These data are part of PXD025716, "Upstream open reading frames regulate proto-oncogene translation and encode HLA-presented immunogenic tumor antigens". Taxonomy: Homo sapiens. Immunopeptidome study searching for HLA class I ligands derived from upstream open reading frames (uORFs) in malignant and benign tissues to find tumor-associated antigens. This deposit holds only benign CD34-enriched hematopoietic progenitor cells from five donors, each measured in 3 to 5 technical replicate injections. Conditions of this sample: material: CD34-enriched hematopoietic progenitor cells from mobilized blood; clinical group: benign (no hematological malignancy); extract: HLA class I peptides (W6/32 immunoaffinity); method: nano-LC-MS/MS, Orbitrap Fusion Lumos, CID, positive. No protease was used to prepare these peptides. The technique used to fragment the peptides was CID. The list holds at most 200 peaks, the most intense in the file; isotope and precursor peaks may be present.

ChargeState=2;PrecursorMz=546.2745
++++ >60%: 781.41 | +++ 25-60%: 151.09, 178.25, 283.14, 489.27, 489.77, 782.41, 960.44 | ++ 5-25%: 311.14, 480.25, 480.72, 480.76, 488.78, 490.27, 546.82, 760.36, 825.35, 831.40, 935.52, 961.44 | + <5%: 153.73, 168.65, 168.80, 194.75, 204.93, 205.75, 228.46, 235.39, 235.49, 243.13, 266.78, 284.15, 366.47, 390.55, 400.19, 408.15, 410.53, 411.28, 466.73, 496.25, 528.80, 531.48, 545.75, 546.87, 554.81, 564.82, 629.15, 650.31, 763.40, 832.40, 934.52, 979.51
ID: FYGKYTAEI (confident)
Mods: none
Calculated mass: 1090.5335 Da
Mass error: +0.9 ppm
Intensity explained: 54%
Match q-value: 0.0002
From protein: Pre-mRNA-splicing factor SYF2 (SYF2, O95926)
Location: 225-233
Observed mass: 1090.534 Da
Residues the ladder does not order: F1-Y2, G3-K4, Y5-T6
Labelled peaks:
781.41,y7+
283.14,a2+
960.44,b8+
782.41,y7+ isotope
311.14,b2+
480.72,b8++
961.44,b8+ isotope
831.40,b7+
760.36,b6+
496.25,b4+
763.40,y7-H2O+
832.40,b7+ isotope
284.15,a2+ isotope
243.13,y2-H2O+